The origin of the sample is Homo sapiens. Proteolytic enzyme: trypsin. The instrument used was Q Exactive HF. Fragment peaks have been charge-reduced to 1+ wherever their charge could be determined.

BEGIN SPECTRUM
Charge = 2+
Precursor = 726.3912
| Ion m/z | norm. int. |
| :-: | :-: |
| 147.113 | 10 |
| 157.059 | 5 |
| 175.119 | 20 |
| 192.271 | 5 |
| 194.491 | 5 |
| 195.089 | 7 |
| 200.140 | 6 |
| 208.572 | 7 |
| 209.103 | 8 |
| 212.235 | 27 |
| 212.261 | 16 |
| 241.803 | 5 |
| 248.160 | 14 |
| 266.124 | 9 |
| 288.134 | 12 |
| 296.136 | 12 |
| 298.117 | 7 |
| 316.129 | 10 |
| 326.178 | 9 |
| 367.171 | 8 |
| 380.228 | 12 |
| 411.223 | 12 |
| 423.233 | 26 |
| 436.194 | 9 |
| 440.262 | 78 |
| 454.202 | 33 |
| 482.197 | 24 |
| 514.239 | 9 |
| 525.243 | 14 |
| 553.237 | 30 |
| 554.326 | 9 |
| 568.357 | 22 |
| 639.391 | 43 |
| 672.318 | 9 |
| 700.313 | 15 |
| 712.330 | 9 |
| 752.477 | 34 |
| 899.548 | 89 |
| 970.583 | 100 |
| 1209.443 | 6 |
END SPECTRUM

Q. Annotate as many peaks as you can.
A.
- 175.119: y1
- 440.262: y4
- 568.357: y5
- 639.391: y6
- 752.477: y7
- 899.548: y8
- 970.583: y9
- 554.326: y10++
- 482.197: b5
- 553.237: b6
- 326.178: y3-NH3
- 423.233: y4-NH3
- 454.202: a5
- 525.243: a6
- 195.089: int GH
- 200.140: int AK
- 209.103: int HA
- 266.124: int GHA
- 296.136: int TGH
- 367.171: int TGHA

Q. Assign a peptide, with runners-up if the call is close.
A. ADTGHAFLAKPPAR
Probability correct: 0.99
Alternative assignments: n/a

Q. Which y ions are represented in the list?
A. y1, y4, y5, y6, y7, y8, y9 and y10.

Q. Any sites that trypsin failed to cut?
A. Missed sites: 0.